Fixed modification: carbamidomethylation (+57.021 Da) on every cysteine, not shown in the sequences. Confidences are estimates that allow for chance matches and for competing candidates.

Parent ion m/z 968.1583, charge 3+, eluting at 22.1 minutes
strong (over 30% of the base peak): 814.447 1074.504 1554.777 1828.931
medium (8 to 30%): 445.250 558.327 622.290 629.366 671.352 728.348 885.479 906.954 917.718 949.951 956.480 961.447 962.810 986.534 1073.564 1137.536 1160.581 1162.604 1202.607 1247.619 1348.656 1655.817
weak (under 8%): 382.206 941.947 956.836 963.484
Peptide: YAQEHNFAIPAVNVTSSSTANAALQAAR - probable
Intensity explained: 80%
Source protein: fructose-bisphosphate aldolase (P43SY_000986, A0AAD5M1U4)
Marked peaks: 382.206 = internal-PAVN, 445.250 = y4, 558.327 = y5, 629.366 = y6, 728.348 = b13^2+, 814.447 = y8, 885.479 = y9, 949.951 = b18-18^2+, 986.534 = y10, 1073.564 = y11, 1074.504 = b9, 1137.536 = b22^2+, 1160.581 = y12, 1247.619 = y13, 1348.656 = y14, 1554.777 = b14, 1655.817 = b15, 1828.931 = y19

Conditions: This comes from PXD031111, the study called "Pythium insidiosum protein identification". Source species: Pythium sp. PV So7. Sample conditions: strain: Pi-S; material: cell-free culture filtrate; medium: Sabouraud dextrose broth; time: 7 days; treatment: 25 °C (ambient temperature). The digestion used trypsin. Tandem mass spectra were obtained on Bruker Daltonics micrOTOF series.